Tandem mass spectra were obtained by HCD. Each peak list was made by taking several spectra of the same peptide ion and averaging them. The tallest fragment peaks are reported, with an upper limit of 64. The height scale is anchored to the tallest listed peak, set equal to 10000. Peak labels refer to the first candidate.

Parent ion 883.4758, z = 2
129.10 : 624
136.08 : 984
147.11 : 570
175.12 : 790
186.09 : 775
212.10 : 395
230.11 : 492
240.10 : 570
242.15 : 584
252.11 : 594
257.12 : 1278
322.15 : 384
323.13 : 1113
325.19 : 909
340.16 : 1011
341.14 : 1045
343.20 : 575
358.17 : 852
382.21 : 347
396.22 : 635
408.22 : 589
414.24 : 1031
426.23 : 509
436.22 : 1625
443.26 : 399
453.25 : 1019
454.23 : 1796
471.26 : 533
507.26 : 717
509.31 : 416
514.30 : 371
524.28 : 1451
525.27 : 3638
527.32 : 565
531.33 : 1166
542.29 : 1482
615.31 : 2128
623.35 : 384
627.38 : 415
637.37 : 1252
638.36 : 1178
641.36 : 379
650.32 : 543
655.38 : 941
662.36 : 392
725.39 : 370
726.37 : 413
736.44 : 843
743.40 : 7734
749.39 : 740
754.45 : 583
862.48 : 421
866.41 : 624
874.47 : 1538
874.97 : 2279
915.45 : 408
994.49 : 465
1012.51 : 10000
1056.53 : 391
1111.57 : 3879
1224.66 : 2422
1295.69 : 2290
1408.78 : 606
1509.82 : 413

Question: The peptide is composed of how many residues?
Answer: The peptide is 17 residues long.

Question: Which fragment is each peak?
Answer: y(9) 1012.51, y(6) 743.40, y(10) 1111.57, b(6)-NH3 525.27, y(11) 1224.66, y(12) 1295.69, precursor-NH3²⁺ 874.97, b(5)-NH3 454.23, precursor-H2O²⁺ 874.47, b(6) 542.29, b(6)-H2O 524.28, b(3) 257.12, b(7)-H2O 637.37, y(4) 531.33, b(4)-NH3 341.14, b(5)-H2O 453.25, b(4)-H2O 340.16, b(7) 655.38, b(4) 358.17, b(8)-H2O 736.44, b(2) 186.09, y(1)-H2O 129.10, y(13) 1408.78, b(8) 754.45, GATL internal 343.20, b(3)-NH3 240.10, y(1) 147.11, b(5) 471.26, GAT internal 230.11, y(9)-H2O 994.49, a(7) 627.38, y(6)-NH3 726.37, y(14) 1509.82, y(8) 915.45, a(5) 443.26, GAT-H2O internal 212.10, y(4)-NH3 514.30, y(6)-H2O 725.39

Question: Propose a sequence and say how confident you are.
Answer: QGATLAIVPGDPDRVEK (0.99)